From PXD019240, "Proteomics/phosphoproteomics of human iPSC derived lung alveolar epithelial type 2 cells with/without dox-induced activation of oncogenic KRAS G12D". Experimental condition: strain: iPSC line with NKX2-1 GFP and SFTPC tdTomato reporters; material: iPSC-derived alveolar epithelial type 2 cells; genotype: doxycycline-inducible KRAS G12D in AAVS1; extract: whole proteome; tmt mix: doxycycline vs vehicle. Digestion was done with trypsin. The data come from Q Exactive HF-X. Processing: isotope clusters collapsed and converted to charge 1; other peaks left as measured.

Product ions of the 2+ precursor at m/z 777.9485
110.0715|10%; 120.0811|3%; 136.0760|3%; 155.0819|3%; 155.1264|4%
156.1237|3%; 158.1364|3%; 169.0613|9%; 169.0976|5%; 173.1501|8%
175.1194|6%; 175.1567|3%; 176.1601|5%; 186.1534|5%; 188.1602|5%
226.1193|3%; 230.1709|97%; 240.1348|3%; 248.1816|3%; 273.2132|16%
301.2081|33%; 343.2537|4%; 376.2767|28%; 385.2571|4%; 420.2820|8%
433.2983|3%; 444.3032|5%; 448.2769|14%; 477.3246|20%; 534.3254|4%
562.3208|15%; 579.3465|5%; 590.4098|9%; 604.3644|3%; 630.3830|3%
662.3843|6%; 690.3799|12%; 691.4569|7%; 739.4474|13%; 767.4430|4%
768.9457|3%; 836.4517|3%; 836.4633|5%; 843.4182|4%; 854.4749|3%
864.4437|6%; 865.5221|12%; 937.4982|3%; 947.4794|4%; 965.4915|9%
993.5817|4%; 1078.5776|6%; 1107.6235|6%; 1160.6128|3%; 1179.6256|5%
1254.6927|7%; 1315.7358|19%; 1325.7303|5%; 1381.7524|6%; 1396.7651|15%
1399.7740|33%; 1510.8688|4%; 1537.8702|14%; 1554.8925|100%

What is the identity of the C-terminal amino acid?
Lysine, K.

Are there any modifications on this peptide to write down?
Yes, the peptide bears a TMT 6/10/11-plex tag on the N-terminus and a TMT 6/10/11-plex tag on K10.

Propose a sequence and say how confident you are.
1. (tmt)-AFNQSSTLTK(tmt) [confident]

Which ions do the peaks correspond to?
1554.8925 = p | 230.1709 = tag ion | 301.2081 = b1 | 376.2767 = y1 | 477.3246 = y2 | 273.2132 = a1 | 562.3208 = b3 | 448.2769 = b2 | 690.3799 = b4 | 865.5221 = y6 | 965.4915 = b7 | 590.4098 = y3 | 420.2820 = a2 | 691.4569 = y4 | 1254.6927 = y9 | 1078.5776 = b8 | 1107.6235 = y8 | 864.4437 = b6 | 662.3843 = a4 | 1179.6256 = b9 | 993.5817 = y7 | 947.4794 = b7-H2O | 534.3254 = a3 | 937.4982 = a7 | 768.9457 = p-H2O++ | 836.4517 = a6 | 120.0811 = F immonium

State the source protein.
Zinc finger protein 714 (ZNF714, Q96N38), residues 488 to 497 (shared; other genes: 3).

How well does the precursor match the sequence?
With a calculated m/z of 777.9482, the error comes to +0.4 ppm.

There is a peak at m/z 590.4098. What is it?
What appears at m/z 590.4098 is y3, namely the last 3 residues (LTK), charge 1+.

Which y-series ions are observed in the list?
y1, y2, y3, y4, y6, y7, y8 and y9.